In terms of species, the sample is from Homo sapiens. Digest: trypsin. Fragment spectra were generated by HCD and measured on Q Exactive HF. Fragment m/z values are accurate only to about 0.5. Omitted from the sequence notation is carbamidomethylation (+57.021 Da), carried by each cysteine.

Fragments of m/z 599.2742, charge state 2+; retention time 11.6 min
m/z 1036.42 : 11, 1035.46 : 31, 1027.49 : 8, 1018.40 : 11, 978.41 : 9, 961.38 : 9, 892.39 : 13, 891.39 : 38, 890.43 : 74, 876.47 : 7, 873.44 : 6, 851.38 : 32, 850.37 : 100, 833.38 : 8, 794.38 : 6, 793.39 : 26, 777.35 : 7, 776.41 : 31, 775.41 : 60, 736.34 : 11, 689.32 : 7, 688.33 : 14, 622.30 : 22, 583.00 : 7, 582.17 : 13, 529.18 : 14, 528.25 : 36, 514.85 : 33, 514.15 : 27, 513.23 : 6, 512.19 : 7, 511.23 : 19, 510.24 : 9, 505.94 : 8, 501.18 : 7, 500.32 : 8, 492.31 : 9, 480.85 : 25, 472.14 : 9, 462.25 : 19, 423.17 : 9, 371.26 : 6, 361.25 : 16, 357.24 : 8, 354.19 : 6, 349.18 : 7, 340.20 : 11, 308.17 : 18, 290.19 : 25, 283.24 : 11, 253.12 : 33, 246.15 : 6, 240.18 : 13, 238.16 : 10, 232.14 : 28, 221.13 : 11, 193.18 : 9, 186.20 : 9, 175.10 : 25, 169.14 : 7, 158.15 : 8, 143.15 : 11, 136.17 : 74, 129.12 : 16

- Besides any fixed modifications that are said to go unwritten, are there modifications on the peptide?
  The answer is no.

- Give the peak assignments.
  m/z 890.43: y8
m/z 775.41: y7
m/z 891.39: y8 iso1
m/z 528.25: y5
m/z 776.41: y7 iso1
m/z 514.15: y9^2
m/z 175.10: y1
m/z 290.19: b3-H2O
m/z 511.23: y5-NH3
m/z 308.17: b3
m/z 688.33: y6
m/z 529.18: y5 iso1
m/z 143.15: a2
m/z 492.31: b5-H2O
m/z 423.17: b4
m/z 510.24: b5
m/z 158.15: y1-NH3
m/z 357.24: y3-NH3
m/z 1027.49: y9
m/z 512.19: y5-NH3 iso1
m/z 689.32: y6 iso1
m/z 246.15: y2
m/z 873.44: y8-NH3

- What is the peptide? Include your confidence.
  GLHDSCPGQAR - almost certain

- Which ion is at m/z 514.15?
  What appears at m/z 514.15 is y9^2, namely the last 9 residues (HDSCPGQAR), charge 2+.

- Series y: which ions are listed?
  y1, y2, y5, y6, y7, y8 and y9.

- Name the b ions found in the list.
  b3, b4 and b5.